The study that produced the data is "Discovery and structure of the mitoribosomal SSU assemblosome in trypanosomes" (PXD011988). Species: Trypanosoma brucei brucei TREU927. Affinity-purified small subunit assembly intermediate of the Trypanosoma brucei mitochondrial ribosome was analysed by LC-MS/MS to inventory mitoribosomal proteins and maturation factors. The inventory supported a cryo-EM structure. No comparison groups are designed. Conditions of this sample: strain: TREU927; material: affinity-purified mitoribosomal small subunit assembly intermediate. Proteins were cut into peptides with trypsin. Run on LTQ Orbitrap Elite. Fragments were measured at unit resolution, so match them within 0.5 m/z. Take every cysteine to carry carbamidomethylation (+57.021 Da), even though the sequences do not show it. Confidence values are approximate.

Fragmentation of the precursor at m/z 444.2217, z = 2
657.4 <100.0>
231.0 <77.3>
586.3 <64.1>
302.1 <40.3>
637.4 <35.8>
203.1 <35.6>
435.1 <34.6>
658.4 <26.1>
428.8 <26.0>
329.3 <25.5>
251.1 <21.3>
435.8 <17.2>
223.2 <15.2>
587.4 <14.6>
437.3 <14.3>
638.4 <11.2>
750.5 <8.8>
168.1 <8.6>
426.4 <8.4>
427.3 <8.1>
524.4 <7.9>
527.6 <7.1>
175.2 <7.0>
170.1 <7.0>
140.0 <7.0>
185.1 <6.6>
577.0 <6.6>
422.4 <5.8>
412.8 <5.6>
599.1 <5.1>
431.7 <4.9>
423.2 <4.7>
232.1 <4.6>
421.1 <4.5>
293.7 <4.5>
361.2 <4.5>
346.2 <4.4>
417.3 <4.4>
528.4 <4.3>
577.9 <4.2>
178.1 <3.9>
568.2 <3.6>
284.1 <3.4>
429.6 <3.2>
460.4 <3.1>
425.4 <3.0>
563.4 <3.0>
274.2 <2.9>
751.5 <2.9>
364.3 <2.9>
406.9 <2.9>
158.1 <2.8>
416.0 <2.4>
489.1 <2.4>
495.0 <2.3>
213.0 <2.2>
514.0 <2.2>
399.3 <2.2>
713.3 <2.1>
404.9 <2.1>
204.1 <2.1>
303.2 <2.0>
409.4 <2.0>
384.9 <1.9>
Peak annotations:
ion	m/z
y1	175.2
a2	203.1
b2-H2O	213.0
b2	231.0
a3	274.2
b3-H2O	284.1
b3	302.1
y5(2+)	329.3
y2	361.2
b4	399.3
prec-H2O(2+)	435.1
y4	586.3
y4 iso1	587.4
y5	657.4
y5 iso1	658.4
b6	713.3
Candidates:
  TEAPQWR: 0.99
Chemical formula: C39H58N12O12 | Monoisotopic mass: 886.4297 Da | Precursor mass error: -1.0 ppm | Share of listed intensity explained: 58% | Backbone bonds with an ion: 5 of 6 | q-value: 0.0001 | Protein: Large ribosomal subunit protein mL43 (Tb04.3I12.430, Q583E5) | Organism: Trypanosoma brucei | Observed mass: 886.429 Da | Order taken from the database: T1-E2